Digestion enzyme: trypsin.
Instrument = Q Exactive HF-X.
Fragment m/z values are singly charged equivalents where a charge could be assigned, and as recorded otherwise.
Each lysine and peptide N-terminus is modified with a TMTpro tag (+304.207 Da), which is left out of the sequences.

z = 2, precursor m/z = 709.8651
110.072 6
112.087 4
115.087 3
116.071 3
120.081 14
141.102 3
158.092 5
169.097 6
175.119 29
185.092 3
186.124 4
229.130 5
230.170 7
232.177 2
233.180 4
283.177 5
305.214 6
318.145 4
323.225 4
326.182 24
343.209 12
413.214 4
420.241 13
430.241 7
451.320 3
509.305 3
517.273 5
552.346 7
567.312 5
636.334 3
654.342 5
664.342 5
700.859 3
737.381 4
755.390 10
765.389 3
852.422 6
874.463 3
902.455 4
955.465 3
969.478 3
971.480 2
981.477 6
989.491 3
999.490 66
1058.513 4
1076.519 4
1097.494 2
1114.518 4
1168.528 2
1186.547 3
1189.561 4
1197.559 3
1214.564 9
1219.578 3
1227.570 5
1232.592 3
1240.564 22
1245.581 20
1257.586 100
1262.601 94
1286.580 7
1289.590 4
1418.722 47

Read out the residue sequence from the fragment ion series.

Charge 2+ and m/z 709.8651 put the neutral mass of the precursor at 1417.716 Da.

y ions in order from the C-terminus, measured from water plus a proton (19.018):
y1 175.119: +156.101 = R
y3 343.209: +168.090 = a gap that may be A + P (this step gives no order)
y4 430.241: +87.032 = S
y5 517.273: +87.032 = S
y6 664.342: +147.069 = F
y7 765.389: +101.047 = T
y8 852.422: +87.033 = S
y9 999.490: +147.068 = F
Interval from the last y ion to the full peptide (MH+): 419.23 = maybe D, after taking off the terminal +304.21

b ions read from the N-terminal end; the starting point is a proton (1.007):
b1 420.241: +419.234 = maybe D, after taking off the terminal +304.21
b2 567.312: +147.071 = F
b3 654.342: +87.030 = S
b4 755.390: +101.048 = T
b5 902.455: +147.065 = F
b6 989.491: +87.036 = S
b7 1076.519: +87.028 = S
Subtract the last b ion from the whole peptide (MH+, less water): 324.19 = an unassigned stretch

From these steps alone: [gap 419.234]FSTFSS[gap 168.090]R.

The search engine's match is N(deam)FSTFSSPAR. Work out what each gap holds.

419.234 = (tmtpro)-N(deam) (calculated 419.234)
168.090 = PA (calculated 168.090)
The whole peptide comes to 1417.716 Da, against 1417.716 measured.

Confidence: almost certain, 99%
Matched peaks:
- 112.09: immonium R-NH3
- 120.08: immonium F
- 158.09: y1-NH3
- 175.12: y1
- 229.13: y2-NH3
- 305.21: tag ion
- 326.18: y3-NH3
- 343.21: y3
- 413.21: y4-NH3
- 420.24: b1
- 430.24: y4
- 517.27: y5
- 567.31: b2
- 636.33: b3-H2O
- 654.34: b3
- 664.34: y6
- 700.86: precursor-H2O(2+)
- 737.38: b4-H2O
- 755.39: b4
- 765.39: y7
- 852.42: y8
- 874.46: a5
- 902.46: b5
- 971.48: b6-H2O
- 981.48: y9-H2O
- 989.49: b6
- 999.49: y9
- 1058.51: b7-H2O
- 1076.52: b7
- 1418.72: precursor